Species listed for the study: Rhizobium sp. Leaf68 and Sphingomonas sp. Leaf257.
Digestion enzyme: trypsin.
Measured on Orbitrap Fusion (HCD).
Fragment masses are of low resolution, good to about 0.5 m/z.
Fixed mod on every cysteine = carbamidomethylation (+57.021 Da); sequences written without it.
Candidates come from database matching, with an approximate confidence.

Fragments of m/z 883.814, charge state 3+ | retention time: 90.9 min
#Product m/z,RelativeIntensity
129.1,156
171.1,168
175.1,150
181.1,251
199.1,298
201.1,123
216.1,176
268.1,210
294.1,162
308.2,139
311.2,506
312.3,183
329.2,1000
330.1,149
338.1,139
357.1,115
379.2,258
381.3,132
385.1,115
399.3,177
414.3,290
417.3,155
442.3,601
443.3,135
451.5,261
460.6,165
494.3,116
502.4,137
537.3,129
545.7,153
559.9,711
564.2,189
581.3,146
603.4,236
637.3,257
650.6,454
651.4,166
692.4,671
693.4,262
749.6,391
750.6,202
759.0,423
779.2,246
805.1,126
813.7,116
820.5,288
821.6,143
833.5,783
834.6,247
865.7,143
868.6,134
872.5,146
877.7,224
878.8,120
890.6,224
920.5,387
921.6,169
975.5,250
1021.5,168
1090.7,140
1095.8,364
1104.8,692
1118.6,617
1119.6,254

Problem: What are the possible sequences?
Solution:
1) LSQLPPLAGGAQPTLSPTSPVGEIYR 0.99

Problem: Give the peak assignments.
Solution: 175.1 is y1, 201.1 is b2, 311.2 is b3-H2O, 329.2 is b3, 338.1 is y2, 414.3 is a4, 417.3 is y7^2, 442.3 is b4, 443.3 is b4 13C, 559.9 is y10^2, 603.4 is y11^2, 637.3 is y5, 749.6 is b7, 750.6 is b7 13C, 759.0 is y14^2, 820.5 is b8, 821.6 is b8 13C, 833.5 is y7, 834.6 is y7 13C, 865.7 is b18^2, 920.5 is y8, 921.6 is y8 13C, 1021.5 is y9, 1104.8 is y22^2, 1118.6 is y10, 1119.6 is y10 13C

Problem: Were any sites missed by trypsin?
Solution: None present.

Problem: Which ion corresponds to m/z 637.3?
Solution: Identity of m/z 637.3: y5 - the last 5 residues (GEIYR), charge 1+.

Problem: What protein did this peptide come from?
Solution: CusA/CzcA family heavy metal efflux RND transporter (N4G62_02395, A0ABU5LLS7, Sphingomonas sanguinis), residues 113 to 138; number of other genes with the same peptide: 3.